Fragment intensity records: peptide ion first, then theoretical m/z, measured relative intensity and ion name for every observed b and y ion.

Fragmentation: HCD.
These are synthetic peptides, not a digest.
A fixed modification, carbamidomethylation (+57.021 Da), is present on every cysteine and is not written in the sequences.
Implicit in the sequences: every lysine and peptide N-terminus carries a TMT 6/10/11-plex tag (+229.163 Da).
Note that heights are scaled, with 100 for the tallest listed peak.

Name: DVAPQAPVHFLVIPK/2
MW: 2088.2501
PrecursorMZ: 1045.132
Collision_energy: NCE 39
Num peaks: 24
345.197 22 b1
376.276 26 y1
444.266 27 b2
473.328 100 y2
515.303 39 b3
572.819 32 b9++
586.413 19 y3
646.353 27 b10++
685.481 6 y4
702.896 22 b11++
740.414 21 b5
752.430 9 b12++
787.985 4 y12++
798.565 6 y5
811.451 34 b6
908.504 3 b7
945.633 5 y6
1007.572 16 b8
1144.631 9 b9
1278.814 4 y9
1291.700 7 b10
1404.784 5 b11
1503.852 7 b12
1616.936 5 b13

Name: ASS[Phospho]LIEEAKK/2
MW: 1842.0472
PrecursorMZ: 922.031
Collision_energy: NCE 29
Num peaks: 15
301.207 73 b1
376.276 100 y1
388.239 55 b2
531.832 19 y5++
644.916 28 y7++
733.534 26 y2
734.397 71 b9++
781.406 39 b5
804.571 60 y3
910.448 22 b6
933.613 81 y4
1039.491 30 b7
1062.656 78 y5
1175.740 45 y6
1288.824 52 y7

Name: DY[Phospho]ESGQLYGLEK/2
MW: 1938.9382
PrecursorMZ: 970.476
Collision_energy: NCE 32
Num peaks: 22
345.197 49 b1
376.276 100 y1
505.318 50 y2
588.227 16 b2
618.402 18 y3
675.424 86 y4
717.269 34 b3
804.301 15 b4
838.487 57 y5
861.323 10 b5
951.571 36 y6
989.381 51 b6
1079.630 8 y7
1102.466 40 b7
1136.651 16 y8
1223.683 20 y9
1265.529 29 b8
1322.550 13 b9
1352.726 7 y10
1435.634 12 b10
1564.677 16 b11
1595.756 7 y11

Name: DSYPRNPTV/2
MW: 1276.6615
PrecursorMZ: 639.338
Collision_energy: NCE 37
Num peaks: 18
118.086 2 y1
219.134 18 y2
316.187 51 y3
345.197 83 b1
424.727 100 b5++
430.230 11 y4
432.229 40 b2
481.748 68 b6++
530.275 8 b7++
580.799 19 b8++
586.331 3 y5
595.292 91 b3
683.383 22 y6
692.345 5 b4
846.447 7 y7
848.446 6 b5
933.479 48 y8
962.489 2 b6

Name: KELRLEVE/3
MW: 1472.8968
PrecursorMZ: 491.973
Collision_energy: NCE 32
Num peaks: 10
148.060 100 y1
247.129 38 y2
294.218 32 b1++
358.739 82 b2++
415.281 29 b3++
493.332 24 b4++
614.395 56 b6++
663.929 15 b7++
758.441 47 y6
887.483 15 y7

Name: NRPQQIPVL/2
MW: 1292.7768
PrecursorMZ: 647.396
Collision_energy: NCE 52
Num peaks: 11
132.102 13 y1
231.170 100 y2
328.223 13 y3
344.213 100 b1
363.216 100 b4++
427.246 50 b5++
500.314 47 b2
597.367 60 b3
697.424 30 y6
725.426 93 b4
853.484 37 b5

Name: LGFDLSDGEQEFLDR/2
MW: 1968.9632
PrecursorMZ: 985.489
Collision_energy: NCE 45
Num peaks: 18
175.119 100 y1
290.146 10 y2
343.254 40 b1
400.276 30 b2
403.230 7 y3
547.344 13 b3
550.298 18 y4
662.371 75 b4
679.341 3 y5
775.455 10 b5
807.400 6 y6
862.487 5 b6
977.514 11 b7
993.464 16 y8
1034.536 6 b8
1163.578 4 b9
1291.637 1 b10
1308.607 2 y11

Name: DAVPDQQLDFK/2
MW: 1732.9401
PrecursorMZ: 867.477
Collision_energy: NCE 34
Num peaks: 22
345.197 28 b1
376.276 20 y1
416.234 79 b2
515.303 100 b3
523.344 62 y2
610.330 5 y8++
612.355 2 b4
638.371 16 y3
659.864 1 y9++
727.382 25 b5
751.455 11 y4
855.441 4 b6
879.514 5 y5
983.500 5 b7
1007.572 14 y6
1096.584 3 b8
1122.599 3 y7
1211.611 10 b9
1219.652 38 y8
1318.720 2 y9
1358.679 1 b10
1389.758 3 y10

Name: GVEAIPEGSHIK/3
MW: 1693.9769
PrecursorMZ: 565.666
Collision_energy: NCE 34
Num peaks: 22
287.192 3 b1
313.713 40 y3++
357.229 10 y4++
376.276 79 y1
385.740 26 y5++
450.261 4 y6++
489.360 68 y2
498.787 65 y7++
515.303 27 b3
555.329 2 y8++
586.340 100 b4
603.819 8 b10++
626.419 16 y3
660.361 2 b11++
699.424 76 b5
713.451 6 y4
770.472 14 y5
899.515 5 y6
925.519 6 b7
982.541 4 b8
996.568 14 y7
1069.573 7 b9